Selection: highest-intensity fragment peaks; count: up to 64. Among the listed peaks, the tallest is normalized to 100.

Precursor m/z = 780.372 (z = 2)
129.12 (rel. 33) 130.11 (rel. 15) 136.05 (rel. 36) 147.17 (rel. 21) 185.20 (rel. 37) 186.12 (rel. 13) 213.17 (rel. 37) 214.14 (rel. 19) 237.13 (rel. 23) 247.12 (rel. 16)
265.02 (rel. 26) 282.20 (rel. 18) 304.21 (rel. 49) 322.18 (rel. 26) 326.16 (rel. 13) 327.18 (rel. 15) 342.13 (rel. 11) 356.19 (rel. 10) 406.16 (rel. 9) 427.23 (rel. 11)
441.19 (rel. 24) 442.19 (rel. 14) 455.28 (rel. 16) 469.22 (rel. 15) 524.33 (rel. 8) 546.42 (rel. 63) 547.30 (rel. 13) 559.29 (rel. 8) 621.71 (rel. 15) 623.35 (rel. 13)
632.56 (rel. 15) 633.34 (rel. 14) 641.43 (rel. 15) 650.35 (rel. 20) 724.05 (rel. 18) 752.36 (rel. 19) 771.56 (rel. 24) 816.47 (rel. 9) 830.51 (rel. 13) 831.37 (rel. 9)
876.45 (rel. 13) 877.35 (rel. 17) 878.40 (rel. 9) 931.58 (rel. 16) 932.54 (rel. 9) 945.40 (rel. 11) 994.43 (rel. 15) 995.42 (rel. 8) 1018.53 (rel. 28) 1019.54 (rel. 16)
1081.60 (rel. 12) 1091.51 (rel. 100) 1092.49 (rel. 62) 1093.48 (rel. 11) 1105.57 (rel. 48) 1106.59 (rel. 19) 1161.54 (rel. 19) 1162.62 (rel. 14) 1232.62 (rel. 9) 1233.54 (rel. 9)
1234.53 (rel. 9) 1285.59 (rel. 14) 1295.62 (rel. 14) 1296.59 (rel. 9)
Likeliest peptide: YTGFPGAQDYLAEK (90%)
Modifications: none | Molecular formula: C72H102N16O23 | Order taken from the database: Y1-T2, G6-E13
Peak annotations:
y1-H2O: 129.12
y1: 147.17
a2: 237.13
b2-H2O: 247.12
b2: 265.02
b3-H2O: 304.21
b3: 322.18
a4: 441.19
b4: 469.22
y10²⁺: 546.42
y5 or b6: 623.35
precursor-H2O²⁺: 771.56
y9: 994.43
y9 isotope: 995.42
y10: 1091.51
y10 isotope: 1092.49
y12: 1295.62
y12 isotope: 1296.59

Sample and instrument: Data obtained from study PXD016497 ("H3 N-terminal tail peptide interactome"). Sample species: Xenopus laevis. For digestion, trypsin was used. Acquisition details: instrument Orbitrap Fusion, fragmentation HCD. Low-resolution MS/MS; allow 0.5 m/z on fragment masses.